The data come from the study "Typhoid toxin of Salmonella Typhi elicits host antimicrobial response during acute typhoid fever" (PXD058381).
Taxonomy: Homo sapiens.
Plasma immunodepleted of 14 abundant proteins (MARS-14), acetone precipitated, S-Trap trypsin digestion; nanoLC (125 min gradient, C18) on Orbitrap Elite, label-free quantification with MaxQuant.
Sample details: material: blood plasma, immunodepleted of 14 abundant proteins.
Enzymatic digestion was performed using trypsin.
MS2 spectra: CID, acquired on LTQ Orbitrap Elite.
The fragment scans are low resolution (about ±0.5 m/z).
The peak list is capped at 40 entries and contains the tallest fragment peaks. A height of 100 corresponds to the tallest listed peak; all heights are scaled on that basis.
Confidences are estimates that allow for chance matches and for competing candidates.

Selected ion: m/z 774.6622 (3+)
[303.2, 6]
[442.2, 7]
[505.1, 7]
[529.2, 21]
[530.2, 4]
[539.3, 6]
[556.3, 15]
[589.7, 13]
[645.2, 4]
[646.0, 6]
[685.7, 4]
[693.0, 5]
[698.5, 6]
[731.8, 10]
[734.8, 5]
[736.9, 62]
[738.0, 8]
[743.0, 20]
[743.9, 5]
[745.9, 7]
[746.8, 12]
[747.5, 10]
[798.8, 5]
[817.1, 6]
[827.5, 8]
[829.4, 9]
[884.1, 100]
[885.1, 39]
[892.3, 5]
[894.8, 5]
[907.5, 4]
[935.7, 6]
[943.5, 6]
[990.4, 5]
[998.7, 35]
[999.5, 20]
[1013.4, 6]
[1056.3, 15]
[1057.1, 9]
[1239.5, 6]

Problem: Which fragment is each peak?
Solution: 303.2 y2, 529.2 y4, 530.2 y4 13C, 539.3 b5-NH3, 556.3 b5, 589.7 y14 3+, 736.9 y18 3+, 743.0 y11 2+, 829.4 y7-NH3, 884.1 y14 2+, 998.7 y16 2+, 1056.3 y17 2+

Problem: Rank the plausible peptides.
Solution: NPDNDPQGPW[Dioxidation]C[Carbamidomethyl]YTTDPEKR (85%)

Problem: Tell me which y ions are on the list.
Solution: y2, y4, y11, y14, y16, y17 and y18.

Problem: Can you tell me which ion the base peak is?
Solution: Assignment for m/z 884.1: y14 2+, i.e. the last 14 residues (PQGPWCYTTDPEKR), charge 2+.